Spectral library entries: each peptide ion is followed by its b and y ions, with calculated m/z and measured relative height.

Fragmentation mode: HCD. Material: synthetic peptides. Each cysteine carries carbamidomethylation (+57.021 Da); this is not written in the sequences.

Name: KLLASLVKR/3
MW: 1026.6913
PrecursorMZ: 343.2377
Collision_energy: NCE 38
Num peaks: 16
175.119 999 y1
201.645 28 y3++
242.186 19 b2
258.187 53 y4++
301.703 81 y5++
303.214 513 y2
337.221 43 y6++
355.270 37 b3
393.763 16 y7++
402.282 612 y3
426.307 33 b4
513.340 46 b5
515.366 214 y4
602.398 520 y5
673.436 815 y6
786.520 167 y7

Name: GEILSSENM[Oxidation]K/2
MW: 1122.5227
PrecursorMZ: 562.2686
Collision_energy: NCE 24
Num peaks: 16
147.113 33 y1
187.071 252 b2
294.148 13 y2
300.155 709 b3
408.191 64 y3
412.695 51 y7++
413.239 165 b4
469.237 212 y8++
500.271 65 b5
537.234 65 y4
587.304 12 b6
624.266 252 y5
711.298 999 y6
716.346 13 b7
824.382 546 y7
937.466 112 y8

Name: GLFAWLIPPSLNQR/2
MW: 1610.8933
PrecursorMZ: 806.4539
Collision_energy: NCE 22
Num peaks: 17
175.119 2 y1
318.181 18 b3
389.218 33 b4
406.225 5 y7++
417.220 6 y3
575.298 59 b5
612.348 10 y10++
688.382 240 b6
714.389 16 y6
801.466 428 b7
811.442 999 y7
898.519 9 b8
924.526 161 y8
1037.610 88 y9
1195.687 1 b11
1223.690 26 y10
1294.727 4 y11

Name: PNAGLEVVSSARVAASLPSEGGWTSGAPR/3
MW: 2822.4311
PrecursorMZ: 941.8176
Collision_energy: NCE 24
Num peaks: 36
175.119 97 y1
212.103 185 b2
272.172 72 y2
283.140 152 b3
453.246 128 b5
487.262 62 y5
582.288 140 b6
588.310 62 y6
601.283 475 y12++
676.370 73 b14++
681.357 135 b7
711.889 79 b15++
755.405 213 b16++
780.425 65 b8
811.947 310 b17++
831.411 94 y8
888.432 123 y9
935.482 464 y19++
968.510 88 b20++
978.998 101 y20++
1022.514 341 y21++
1025.526 130 b11
1025.532 130 b22++
1072.048 414 y22++
1104.507 66 y11
1118.572 72 b23++
1121.582 453 y23++
1186.104 483 y24++
1201.560 999 y12
1242.646 163 y25++
1271.156 236 y26++
1276.641 77 b27++
1306.675 299 y27++
1363.696 139 y28++
1401.676 77 y14
1622.886 141 b17

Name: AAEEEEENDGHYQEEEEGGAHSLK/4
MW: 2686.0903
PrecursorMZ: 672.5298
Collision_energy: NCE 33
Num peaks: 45
143.081 999 b2
147.113 186 y1
242.648 40 y4++
260.197 55 y2
272.124 303 b3
278.166 24 y5++
306.677 51 y6++
335.188 245 y7++
347.229 257 y3
399.709 128 y8++
401.167 134 b4
464.230 69 y9++
484.288 181 y4
528.751 83 y10++
530.209 39 b5
538.578 12 y14+++
555.325 62 y5
557.585 75 y15+++
593.273 60 y11++
595.927 52 y16+++
612.346 189 y6
633.942 64 y17+++
659.252 30 b6
669.368 859 y7
676.956 66 y18+++
719.970 52 y19+++
738.834 71 y13++
762.984 31 y20+++
798.410 438 y8
805.998 29 y21+++
807.363 66 y14++
816.308 28 b14++
835.874 163 y15++
893.387 157 y16++
927.453 278 y9
950.409 234 y17++
1014.930 190 y18++
1056.496 126 y10
1079.451 162 y19++
1102.412 92 b20++
1143.973 109 y20++
1185.538 104 y11
1214.458 76 b22++
1313.597 43 y12
1476.660 52 y13

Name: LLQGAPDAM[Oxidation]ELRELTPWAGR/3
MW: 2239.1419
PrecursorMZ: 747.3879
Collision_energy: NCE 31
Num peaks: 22
175.119 72 y1
227.175 191 b2
232.140 14 y2
293.658 28 y5++
355.234 106 b3
412.255 28 b4
483.293 45 b5
543.296 25 y9++
586.310 97 y5
599.838 53 y10++
664.359 18 y11++
687.357 47 y6
737.877 42 y12++
773.396 190 y13++
800.441 12 y7
830.909 54 y14++
879.436 999 y15++
914.954 118 y16++
929.484 16 y8
943.465 709 y17++
1007.494 302 y18++
1064.036 34 y19++

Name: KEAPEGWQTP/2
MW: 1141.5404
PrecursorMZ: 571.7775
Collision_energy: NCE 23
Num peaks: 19
116.071 999 y1
217.118 536 y2
258.145 18 b2
329.182 273 b3
345.177 56 y3
399.693 70 b7++
426.235 15 b4
463.722 178 b8++
514.246 904 b9++
531.256 10 y4
555.277 104 b5
588.278 10 y5
612.299 77 b6
717.320 9 y6
798.378 185 b7
814.373 127 y7
885.410 21 y8
926.437 497 b8
1027.484 809 b9

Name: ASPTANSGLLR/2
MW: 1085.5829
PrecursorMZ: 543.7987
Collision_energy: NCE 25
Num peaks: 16
159.076 25 b2
175.119 8 y1
288.203 5 y2
357.177 7 b4
401.287 1 y3
416.238 2 y8++
428.214 8 b5
458.309 14 y4
464.764 999 y9++
508.280 37 y10++
542.257 1 b6
545.341 17 y5
659.383 47 y6
730.421 58 y7
831.468 44 y8
928.521 62 y9

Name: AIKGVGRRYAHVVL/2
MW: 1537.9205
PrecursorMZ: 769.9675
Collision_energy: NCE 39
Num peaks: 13
185.128 271 b2
231.170 126 y2
370.245 308 b4
419.772 132 b8++
501.304 111 b9++
605.352 999 b11++
654.886 462 b12++
677.907 277 y12++
682.436 165 b7
704.420 426 b13++
857.499 173 y7
1209.696 725 b11
1226.712 168 y11

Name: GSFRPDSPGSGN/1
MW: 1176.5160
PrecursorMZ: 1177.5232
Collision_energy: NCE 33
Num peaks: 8
431.188 216 y5
448.230 182 b4
518.221 53 y6
660.310 999 b6
730.300 118 y8
747.342 158 b7
1033.470 21 y10
1045.470 49 b11

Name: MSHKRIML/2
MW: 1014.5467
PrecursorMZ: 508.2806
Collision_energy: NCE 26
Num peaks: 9
132.102 71 y1
219.080 54 b2
356.139 107 b3
377.213 71 b6++
399.244 999 y6++
532.328 140 y4
660.423 335 y5
797.481 191 y6
884.513 165 y7